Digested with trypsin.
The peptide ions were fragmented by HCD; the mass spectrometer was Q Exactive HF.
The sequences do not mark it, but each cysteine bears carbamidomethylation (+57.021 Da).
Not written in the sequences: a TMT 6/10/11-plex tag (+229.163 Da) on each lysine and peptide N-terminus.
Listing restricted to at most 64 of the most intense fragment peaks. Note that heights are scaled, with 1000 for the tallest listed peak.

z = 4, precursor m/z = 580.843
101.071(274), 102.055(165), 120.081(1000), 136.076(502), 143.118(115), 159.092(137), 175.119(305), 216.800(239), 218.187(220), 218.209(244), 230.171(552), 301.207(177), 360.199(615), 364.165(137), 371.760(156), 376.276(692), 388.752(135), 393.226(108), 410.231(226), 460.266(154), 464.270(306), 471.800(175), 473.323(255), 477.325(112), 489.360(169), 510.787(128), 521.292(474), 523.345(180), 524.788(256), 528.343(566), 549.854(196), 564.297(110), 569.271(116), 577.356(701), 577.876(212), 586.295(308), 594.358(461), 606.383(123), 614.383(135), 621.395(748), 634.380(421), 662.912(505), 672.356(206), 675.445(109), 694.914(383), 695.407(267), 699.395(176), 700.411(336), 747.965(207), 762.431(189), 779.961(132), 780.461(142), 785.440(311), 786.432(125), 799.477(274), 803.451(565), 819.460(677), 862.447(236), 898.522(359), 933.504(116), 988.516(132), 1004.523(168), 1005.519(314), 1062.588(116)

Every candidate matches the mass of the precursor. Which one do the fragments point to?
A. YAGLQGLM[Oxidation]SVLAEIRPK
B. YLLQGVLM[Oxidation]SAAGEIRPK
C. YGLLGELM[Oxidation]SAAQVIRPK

The answer is YAGLQGLM[Oxidation]SVLAEIRPK, option A. Matched b and y ions by option: 15 for A, 4 for B and 4 for C.

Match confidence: high
Ions assigned: y9++ 621.395 | y1 376.276 | b6 819.460 | y7++ 528.343 | whole tag 230.171 | y10-CH4SO++ 662.912 | immonium Y 136.076 | b3 521.292 | b4 634.380 | y10++ 694.914 | b2 464.270 | immonium Q 101.071 | y2 473.323 | y8++ 577.876 | y12-CH4SO++ 747.965 | b5 762.431 | y6++ 471.800 | immonium E 102.055 | y4++ 371.760 | y12++ 13C 780.461 | y12++ 779.961 | a4 606.383 | b1 393.226
Probable second peptide in the scan: AYIPEGQR (2+, m/z 581.83): y1 175.119 | y3 360.199 | b3 577.356 | y5 586.295 | b5 803.451 | y7 862.447